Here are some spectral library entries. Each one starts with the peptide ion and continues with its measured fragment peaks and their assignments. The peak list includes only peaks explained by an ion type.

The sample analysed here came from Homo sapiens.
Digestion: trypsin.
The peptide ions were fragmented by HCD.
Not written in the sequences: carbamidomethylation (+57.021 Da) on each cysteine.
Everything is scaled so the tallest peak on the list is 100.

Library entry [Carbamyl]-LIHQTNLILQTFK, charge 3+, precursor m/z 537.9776
120.08	7	immonium F
129.10	21	a1
130.09	5	y1-NH3
147.11	12	y1
157.10	10	b1
199.18	11	int. LI-CO
212.10	4	int. QT-H2O
227.17	4	int. LI
230.11	3	int. QT
242.15	15	int. LQ
251.15	6	int. IH
266.12	8	int. HQ
276.17	3	y2-H2O
294.18	17	y2
309.67	3	b5-H2O^2
325.19	7	int. LQT-H2O
343.20	9	int. LQT
366.69	4	b6-H2O^2
395.23	33	y3
407.24	14	b3
432.24	6	b7^2
481.21	8	int. HQTN
505.27	10	y4-H2O
506.26	13	y4-NH3
523.29	19	y4
535.30	16	b4
636.37	100	y5
732.37	14	b6-H2O
749.45	34	y6
835.48	4	a7
846.45	6	b7-NH3
862.54	7	y7
863.47	33	b7
976.56	4	b8
Confidence: secure

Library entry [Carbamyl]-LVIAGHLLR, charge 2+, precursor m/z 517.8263
129.10	34	a1
157.10	61	b1
157.13	7	int. IA-CO
175.12	14	y1
185.13	3	int. IA
185.16	19	int. VI-CO
195.09	2	int. GH
213.16	11	int. VI
228.17	6	a2
251.15	3	int. HL
256.16	55	b2
266.12	5	int. AGH
269.68	4	y4^2
288.20	5	y2
298.19	5	y5^2
308.17	3	int. GHL
333.70	15	y6^2
341.25	2	a3
369.25	11	b3
379.21	7	int. IAGH
390.25	16	y7^2
401.29	7	y3
439.78	6	y8^2
538.35	11	y4
595.37	54	y5
649.38	4	y6-NH3
666.40	100	y6
762.46	2	y7-NH3
779.49	79	y7
878.55	16	y8
Confidence: secure